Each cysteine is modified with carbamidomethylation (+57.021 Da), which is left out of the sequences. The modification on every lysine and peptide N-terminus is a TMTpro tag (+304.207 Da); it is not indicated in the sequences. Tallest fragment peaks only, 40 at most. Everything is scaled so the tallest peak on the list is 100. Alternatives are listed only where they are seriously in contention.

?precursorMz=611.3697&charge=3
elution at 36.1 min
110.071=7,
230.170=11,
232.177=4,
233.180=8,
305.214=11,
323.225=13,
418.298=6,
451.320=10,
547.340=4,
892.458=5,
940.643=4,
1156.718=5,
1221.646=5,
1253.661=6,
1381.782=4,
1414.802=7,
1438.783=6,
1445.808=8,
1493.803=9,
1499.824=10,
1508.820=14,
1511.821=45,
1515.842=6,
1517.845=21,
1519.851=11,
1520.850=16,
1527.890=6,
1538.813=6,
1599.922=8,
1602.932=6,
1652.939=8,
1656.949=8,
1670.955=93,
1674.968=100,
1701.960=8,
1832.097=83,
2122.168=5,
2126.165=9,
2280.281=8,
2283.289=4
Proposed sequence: LEESEGKK 70%; or IEEESGKK 20%
Another sequence also explains some of the peaks.
Peaks accounted for for the first candidate:
| m/z | ion |
|---|---|
| 305.214 | whole tag |
| 418.298 | b_1 |
| 451.320 | y_1 |
| 547.340 | b_2 |
| 892.458 | b_5 |
| 940.643 | y_3 |
| 1156.718 | y_5 |
| 1381.782 | b_7 |
| 1414.802 | y_7 |
| 1832.097 | prec |

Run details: Sample: Rattus norvegicus. Recorded for this sample: material: hippocampus; time: aged (70 weeks old at start); tmt mix: ethanol gavage and water gavage rats; fraction: 2. The proteins had been digested by trypsin. Instrument: Q Exactive HF.